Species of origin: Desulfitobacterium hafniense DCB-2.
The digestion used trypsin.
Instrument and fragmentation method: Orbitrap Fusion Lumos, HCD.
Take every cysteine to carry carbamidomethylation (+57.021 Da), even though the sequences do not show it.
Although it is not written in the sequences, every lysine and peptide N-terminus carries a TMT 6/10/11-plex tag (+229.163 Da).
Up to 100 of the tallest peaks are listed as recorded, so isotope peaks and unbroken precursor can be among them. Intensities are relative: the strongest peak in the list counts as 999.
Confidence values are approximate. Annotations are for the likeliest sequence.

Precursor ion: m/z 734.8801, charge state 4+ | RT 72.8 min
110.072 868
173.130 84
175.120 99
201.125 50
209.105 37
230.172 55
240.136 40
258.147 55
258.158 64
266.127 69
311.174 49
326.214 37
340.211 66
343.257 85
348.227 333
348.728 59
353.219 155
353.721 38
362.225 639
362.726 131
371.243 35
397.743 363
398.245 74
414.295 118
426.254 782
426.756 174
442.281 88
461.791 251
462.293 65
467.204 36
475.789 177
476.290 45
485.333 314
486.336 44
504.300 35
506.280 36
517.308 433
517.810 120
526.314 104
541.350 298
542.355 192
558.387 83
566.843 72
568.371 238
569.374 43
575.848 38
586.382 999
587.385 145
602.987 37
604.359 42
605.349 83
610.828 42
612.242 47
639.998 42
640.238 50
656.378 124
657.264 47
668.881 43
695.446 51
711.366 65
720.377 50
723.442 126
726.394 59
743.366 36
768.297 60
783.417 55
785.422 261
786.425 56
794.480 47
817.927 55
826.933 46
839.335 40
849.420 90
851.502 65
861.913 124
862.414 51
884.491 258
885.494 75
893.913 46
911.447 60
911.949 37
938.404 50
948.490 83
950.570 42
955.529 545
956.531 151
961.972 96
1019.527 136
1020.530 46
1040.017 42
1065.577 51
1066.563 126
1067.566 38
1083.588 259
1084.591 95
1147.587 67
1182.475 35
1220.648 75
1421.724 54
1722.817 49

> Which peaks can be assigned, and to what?
* 175.120 = y1+
* 506.280 = y4+
* 605.349 = y5+
* 720.377 = y6+
* 849.420 = y7+
* 948.490 = y8+
* 1019.527 = y9+
* 1147.587 = y10+
* 743.366 = y14++
* 893.913 = y17++
* 343.257 = b1+
* 414.295 = b2+
* 485.333 = b3+
* 586.382 = b4+
* 723.442 = b5+
* 362.225 = b5++
* 794.480 = b6+
* 397.743 = b6++
* 851.502 = b7+
* 426.254 = b7++
* 950.570 = b8+
* 475.789 = b8++
* 526.314 = b9++
* 575.848 = b10++
* 604.359 = b11++
* 668.881 = b12++
* 726.394 = b13++
* 783.417 = b15++
* 826.933 = b16++
* 639.998 = b18+++
* 258.158 = y2-CH4SO+
* 371.243 = y3-CH4SO+
* 442.281 = y4-CH4SO+
* 541.350 = y5-CH4SO+
* 656.378 = y6-CH4SO+
* 785.422 = y7-CH4SO+
* 884.491 = y8-CH4SO+
* 955.529 = y9-CH4SO+
* 1083.588 = y10-CH4SO+
* 1220.648 = y11-CH4SO+
* 1421.724 = y14-CH4SO+
* 711.366 = y14-CH4SO++
* 1722.817 = y17-CH4SO+
* 861.913 = y17-CH4SO++
* 568.371 = b4-H2O+
* 353.219 = b5-H2O++
* 517.308 = b9-H2O++
* 566.843 = b10-H2O++
* 817.927 = b16-H2O++
* 558.387 = a4+
* 695.446 = a5+
* 173.130 = internal VT-CO
* 201.125 = internal VT
* 209.105 = internal HA
* 240.136 = internal GVT-H2O
* 258.147 = internal GVT
* 266.127 = internal HQ
* 110.072 = Imm-H
* 230.172 = whole tag
* 353.721 = b5-H2O++ isotope
* 362.726 = b5++ isotope
* 398.245 = b6++ isotope
* 426.756 = b7++ isotope
* 476.290 = b8++ isotope
* 486.336 = b3+ isotope
* 517.810 = b9-H2O++ isotope
* 542.355 = y5-CH4SO+ isotope
* 569.374 = b4-H2O+ isotope
* 587.385 = b4+ isotope
* 786.425 = y7-CH4SO+ isotope
* 862.414 = y17-CH4SO++ isotope
* 885.494 = y8-CH4SO+ isotope
* 956.531 = y9-CH4SO+ isotope
* 1020.530 = y9+ isotope
* 1084.591 = y10-CH4SO+ isotope

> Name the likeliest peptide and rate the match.
IAATHAGVTVGEDGGSHQAVEDVAIM[+15.9949]R (confidence 0.99)

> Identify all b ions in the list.
b1, b2, b3, b4, b5, b6, b7, b8, b9, b10, b11, b12, b13, b15, b16 and b18.

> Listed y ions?
y1, y4, y5, y6, y7, y8, y9, y10, y14 and y17.

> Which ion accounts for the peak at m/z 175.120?
m/z 175.120 is y1+: the last residue (R), charge 1+.